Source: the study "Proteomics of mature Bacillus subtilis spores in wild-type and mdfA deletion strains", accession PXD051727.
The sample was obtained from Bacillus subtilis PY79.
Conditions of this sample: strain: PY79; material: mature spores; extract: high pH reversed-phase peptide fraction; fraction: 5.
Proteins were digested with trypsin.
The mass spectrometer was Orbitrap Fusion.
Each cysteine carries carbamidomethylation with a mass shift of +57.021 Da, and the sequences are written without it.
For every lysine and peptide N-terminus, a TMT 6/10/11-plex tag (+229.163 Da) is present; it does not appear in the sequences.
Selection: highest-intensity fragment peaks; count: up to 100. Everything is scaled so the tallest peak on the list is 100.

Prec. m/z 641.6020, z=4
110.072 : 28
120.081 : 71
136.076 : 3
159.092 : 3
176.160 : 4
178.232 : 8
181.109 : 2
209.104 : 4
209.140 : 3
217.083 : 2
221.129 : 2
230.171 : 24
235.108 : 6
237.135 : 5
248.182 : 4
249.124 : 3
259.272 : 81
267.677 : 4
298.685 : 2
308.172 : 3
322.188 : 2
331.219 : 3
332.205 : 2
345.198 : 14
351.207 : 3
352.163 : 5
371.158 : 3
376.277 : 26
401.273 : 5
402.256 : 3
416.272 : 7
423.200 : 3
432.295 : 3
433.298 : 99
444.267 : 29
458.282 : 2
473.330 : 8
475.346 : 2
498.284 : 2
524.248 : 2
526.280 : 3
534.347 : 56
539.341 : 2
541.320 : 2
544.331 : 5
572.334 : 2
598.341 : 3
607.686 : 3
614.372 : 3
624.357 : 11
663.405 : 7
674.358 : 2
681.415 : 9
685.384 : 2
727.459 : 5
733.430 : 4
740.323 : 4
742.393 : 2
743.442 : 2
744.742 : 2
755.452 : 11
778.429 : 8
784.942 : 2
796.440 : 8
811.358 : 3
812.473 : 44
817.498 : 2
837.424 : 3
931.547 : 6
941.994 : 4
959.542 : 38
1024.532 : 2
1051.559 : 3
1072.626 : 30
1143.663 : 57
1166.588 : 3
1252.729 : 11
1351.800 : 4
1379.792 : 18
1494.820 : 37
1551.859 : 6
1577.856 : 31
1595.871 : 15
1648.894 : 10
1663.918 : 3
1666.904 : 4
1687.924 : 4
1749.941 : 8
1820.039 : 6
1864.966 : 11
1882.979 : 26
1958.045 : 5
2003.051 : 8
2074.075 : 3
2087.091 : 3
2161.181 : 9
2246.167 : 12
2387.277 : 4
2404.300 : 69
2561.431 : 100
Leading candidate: DVPTIGFLAHVDTATDFTGK
Assignment confidence: near certain, 99%
Modified residues: only the fixed ones | Precursor error: +2.1 ppm | Bonds covered: 17 of 19 | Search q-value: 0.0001 | Protein: Peptidase T (pepT, P55179) | Residues: 70-89 | Organism: Bacillus subtilis | Measured neutral mass: 2562.379 Da | Order not shown by the fragments: T4-I5, H10-V11
Peak annotations: 110.072 H immonium | 120.081 F immonium | 181.109 int AH-CO | 209.104 int AH | 209.140 int HV-CO | 217.083 int DT | 221.129 int FT-CO | 230.171 intact tag | 237.135 int HV | 249.124 int FT | 267.677 y3^2 | 308.172 int AHV | 322.188 int LAH | 332.205 y4-H2O^2 | 345.198 b1 | 352.163 int HVD | 376.277 y1 | 416.272 a2 | 423.200 int AHVD | 433.298 y2 | 444.267 b2 | 534.347 y3 | 541.320 b3 | 624.357 b4-H2O | 663.405 y4-H2O | 681.415 y4 | 727.459 a5 | 755.452 b5 | 778.429 y5-H2O | 796.440 y5 | 812.473 b6 | 931.547 a7 | 941.994 b16^2 | 959.542 b7 | 1051.559 y8-H2O | 1072.626 b8 | 1143.663 b9 | 1166.588 y9-H2O | 1351.800 a11 | 1379.792 b11 | 1494.820 b12 | 1577.856 b13-H2O | 1595.871 b13 | 1648.894 b14-H2O | 1666.904 b14 | 1749.941 b15-H2O | 1864.966 b16-H2O | 1882.979 b16